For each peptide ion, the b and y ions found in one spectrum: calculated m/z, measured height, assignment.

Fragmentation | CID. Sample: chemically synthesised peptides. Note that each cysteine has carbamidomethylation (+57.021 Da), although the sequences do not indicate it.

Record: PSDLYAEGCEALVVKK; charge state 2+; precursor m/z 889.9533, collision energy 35
275.208		3 y(2),
300.119		19 b(3),
374.276		12 y(3),
413.203		14 b(4),
473.345		17 y(4),
566.805		4 y(10) 2+,
576.266		14 b(5),
586.429		12 y(5),
602.324		9 y(11) 2+,
647.304		14 b(6),
657.466		14 y(6),
683.855		20 y(12) 2+,
740.397		45 y(13) 2+,
776.346		29 b(7),
786.508		12 y(7),
797.911		25 y(14) 2+,
816.901		41 b(15) 2+,
833.368		32 b(8),
841.427		14 y(15) 2+,
946.539		16 y(8),
993.398		4 b(9),
1003.560		97 y(9),
1122.441		10 b(10),
1132.603		58 y(10),
1193.478		10 b(11),
1203.640		100 y(11),
1306.562		19 b(12),
1366.703		54 y(12),
1405.630		29 b(13),
1479.788		3 y(13),
1504.699		22 b(14),
1632.794		6 b(15)

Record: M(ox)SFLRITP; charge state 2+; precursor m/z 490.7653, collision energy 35
217.118		7 y(2),
235.075		4 b(2),
382.143		8 b(3),
433.234		100 b(7) 2+,
486.303		2 y(4),
599.388		7 y(5),
651.328		2 b(5),
746.456		5 y(6),
764.412		13 b(6),
865.460		72 b(7)

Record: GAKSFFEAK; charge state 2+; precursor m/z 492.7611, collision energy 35
218.150		8 y(2),
246.134		1 b(5) 2+,
257.161		1 b(3),
344.193		2 b(4),
419.708		6 b(8) 2+,
428.732		10 y(7) 2+,
464.250		100 y(8) 2+,
638.330		2 b(6),
641.329		6 y(5),
728.361		22 y(6),
767.372		10 b(7),
838.409		2 b(8),
856.456		3 y(7)

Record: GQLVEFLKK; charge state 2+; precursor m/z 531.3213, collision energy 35
186.087		44 b(2),
275.208		9 y(2),
299.171		36 b(3),
382.239		1 y(6) 2+,
388.292		8 y(3),
398.240		8 b(4),
438.781		51 y(7) 2+,
458.269		3 b(8) 2+,
502.811		23 y(8) 2+,
527.282		1 b(5),
535.360		11 y(4),
664.403		60 y(5),
674.351		6 b(6),
763.471		100 y(6),
787.435		18 b(7),
876.555		95 y(7),
915.530		7 b(8)

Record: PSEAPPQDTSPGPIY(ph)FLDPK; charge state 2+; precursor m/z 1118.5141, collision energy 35
359.193		1 y(3),
385.172		1 b(4),
482.225		2 b(5),
579.277		2 b(6),
613.797		2 y(10) 2+,
619.345		4 y(5),
657.312		2 y(11) 2+,
707.336		3 b(7),
707.836		2 y(12) 2+,
765.350		2 y(13) 2+,
822.363		17 b(8),
829.379		1 y(14) 2+,
862.375		7 y(6),
877.905		3 y(15) 2+,
923.411		9 b(9),
926.432		91 y(16) 2+,
961.950		12 y(17) 2+,
975.459		2 y(7),
1010.443		20 b(10),
1026.472		4 y(18) 2+,
1069.988		32 y(19) 2+,
1072.511		7 y(8),
1107.495		2 b(11),
1129.533		4 y(9),
1164.517		3 b(12),
1226.586		27 y(10),
1261.570		2 b(13),
1313.618		9 y(11),
1374.654		2 b(14),
1414.665		20 y(12),
1529.692		3 y(13),
1617.683		6 b(15),
1754.804		4 y(15),
1851.856		5 y(16),
1877.836		5 b(17),
1992.863		100 b(18)

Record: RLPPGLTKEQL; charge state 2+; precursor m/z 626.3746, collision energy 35
260.160		5 y(2),
270.192		35 b(2),
367.245		5 b(3),
368.229		3 b(7) 2+,
389.203		4 y(3),
394.729		1 y(7) 2+,
443.256		2 y(8) 2+,
464.298		5 b(4),
491.782		8 y(9) 2+,
496.798		24 b(9) 2+,
517.298		17 y(4),
521.319		11 b(5),
548.324		6 y(10) 2+,
560.827		100 b(10) 2+,
618.346		14 y(5),
634.404		38 b(6),
731.430		4 y(6),
735.451		43 b(7),
788.451		3 y(7),
863.546		56 b(8),
885.504		8 y(8),
982.557		39 y(9),
992.589		44 b(9),
1095.641		2 y(10),
1120.647		2 b(10)

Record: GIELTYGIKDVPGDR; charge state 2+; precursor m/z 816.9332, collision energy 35
290.146		2 y(2),
300.155		6 b(3),
347.167		2 y(3),
393.709		3 y(7) 2+,
413.239		4 b(4),
444.220		49 y(4),
450.251		2 y(8) 2+,
478.762		1 y(9) 2+,
488.279		2 b(9) 2+,
514.287		7 b(5),
543.289		100 y(5),
545.793		10 b(10) 2+,
560.293		14 y(10) 2+,
595.327		4 b(11) 2+,
610.817		14 y(11) 2+,
643.853		10 b(12) 2+,
658.315		41 y(6),
667.359		37 y(12) 2+,
672.364		10 b(13) 2+,
677.350		9 b(6),
729.877		8 b(14) 2+,
731.880		20 y(13) 2+,
734.372		13 b(7),
786.410		72 y(7),
788.422		7 y(14) 2+,
847.456		9 b(8),
899.495		14 y(8),
956.516		56 y(9),
975.551		9 b(9),
1090.578		73 b(10),
1119.579		40 y(10),
1189.646		37 b(11),
1220.627		24 y(11),
1286.699		3 b(12),
1333.711		4 y(12),
1343.721		4 b(13),
1458.747		14 b(14),
1462.754		1 y(13)

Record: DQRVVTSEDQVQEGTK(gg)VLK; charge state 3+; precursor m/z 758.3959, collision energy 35
244.093		16 b(2),
260.197		11 y(2),
299.669		8 b(5) 2+,
359.265		24 y(3),
380.240		5 y(6) 2+,
400.194		18 b(3),
444.761		8 y(7) 2+,
458.230		8 b(8) 2+,
499.262		42 b(4),
508.790		24 y(8) 2+,
515.744		18 b(9) 2+,
558.325		26 y(9) 2+,
579.773		45 b(10) 2+,
598.331		82 b(5),
601.403		32 y(4),
622.354		13 y(10) 2+,
629.307		58 b(11) 2+,
679.867		16 y(11) 2+,
693.336		24 b(12) 2+,
699.378		37 b(6),
702.451		32 y(5),
744.389		13 y(12) 2+,
786.410		21 b(7),
787.905		13 y(13) 2+,
836.892		11 b(15) 2+,
838.429		13 y(14) 2+,
888.515		84 y(7),
915.453		39 b(8),
937.497		3 y(16) 2+,
957.961		16 b(16) 2+,
1007.495		16 b(17) 2+,
1015.547		8 y(17) 2+,
1016.573		100 y(8),
1030.480		32 b(9),
1064.037		18 b(18) 2+,
1079.577		5 y(18) 2+,
1115.642		21 y(9),
1158.539		47 b(10),
1243.700		8 y(10),
1257.607		39 b(11),
1385.666		11 b(12),
1514.708		5 b(13),
1672.777		3 b(15)